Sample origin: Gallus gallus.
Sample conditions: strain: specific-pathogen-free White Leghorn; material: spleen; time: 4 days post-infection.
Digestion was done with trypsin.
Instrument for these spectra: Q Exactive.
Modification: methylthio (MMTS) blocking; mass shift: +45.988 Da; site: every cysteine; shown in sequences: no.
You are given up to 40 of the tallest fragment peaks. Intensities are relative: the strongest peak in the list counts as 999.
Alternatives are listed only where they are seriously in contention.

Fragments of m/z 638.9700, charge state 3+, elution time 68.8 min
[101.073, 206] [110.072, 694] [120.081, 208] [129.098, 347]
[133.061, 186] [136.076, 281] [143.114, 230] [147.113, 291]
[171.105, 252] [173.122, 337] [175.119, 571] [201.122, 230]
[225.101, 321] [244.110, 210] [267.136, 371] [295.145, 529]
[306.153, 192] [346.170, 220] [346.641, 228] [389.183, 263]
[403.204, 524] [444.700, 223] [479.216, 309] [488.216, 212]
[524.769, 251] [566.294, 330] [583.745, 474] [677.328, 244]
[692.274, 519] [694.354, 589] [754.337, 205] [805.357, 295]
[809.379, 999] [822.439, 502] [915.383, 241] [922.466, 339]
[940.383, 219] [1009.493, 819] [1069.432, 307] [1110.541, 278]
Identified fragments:
mz,ion
110.072,H immonium
136.076,Y immonium
175.119,y1
201.122,int(SL)
225.101,b2
346.641,b6^2+
444.700,b8-H2O^2+
488.216,b9-H2O^2+
566.294,y4
677.328,y5-NH3
692.274,b6
694.354,y5
805.357,b7
809.379,y6
922.466,y7
1009.493,y8
1110.541,y9
First choice: SHHESNLTSLDQYVER
Conf.: 99%
Alternative assignments: none
Calculated mass: 1913.8868 Da | Explained intensity: 51% | Bonds covered: 9 of 15 | Observed mass: 1913.888 Da | Specificity: one end was not made by the enzyme